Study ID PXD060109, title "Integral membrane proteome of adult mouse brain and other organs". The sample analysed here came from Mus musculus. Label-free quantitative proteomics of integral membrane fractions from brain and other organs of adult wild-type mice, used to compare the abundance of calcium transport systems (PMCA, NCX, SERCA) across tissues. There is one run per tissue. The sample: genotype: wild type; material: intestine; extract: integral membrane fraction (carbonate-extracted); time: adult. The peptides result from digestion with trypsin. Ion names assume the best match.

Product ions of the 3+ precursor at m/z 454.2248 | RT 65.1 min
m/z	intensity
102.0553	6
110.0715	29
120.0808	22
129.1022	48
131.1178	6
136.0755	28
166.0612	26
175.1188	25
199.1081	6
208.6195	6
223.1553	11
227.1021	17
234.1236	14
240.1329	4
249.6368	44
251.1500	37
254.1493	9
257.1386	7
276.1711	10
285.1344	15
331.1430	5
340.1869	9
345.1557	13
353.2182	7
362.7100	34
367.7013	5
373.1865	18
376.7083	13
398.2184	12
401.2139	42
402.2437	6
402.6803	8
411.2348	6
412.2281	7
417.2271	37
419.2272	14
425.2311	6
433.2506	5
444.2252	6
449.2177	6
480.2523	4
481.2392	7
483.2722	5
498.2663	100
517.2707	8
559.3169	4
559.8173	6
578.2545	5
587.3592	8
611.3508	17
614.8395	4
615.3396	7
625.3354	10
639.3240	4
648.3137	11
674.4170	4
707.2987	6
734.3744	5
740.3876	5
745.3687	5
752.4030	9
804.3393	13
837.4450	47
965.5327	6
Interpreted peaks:
- 129.10: y1-H2O+
- 345.16: b3+
- 804.34: y6+
- 402.68: y6++
- 707.30: y5+
- 444.23: b4+
- 102.06: immonium E
- 449.22: y3+
- 578.25: y4+
ID: IAC[+57.0215]VLPEEC[+71.0371]QK (prob. 0.40)
Measured neutral mass: 1359.653 Da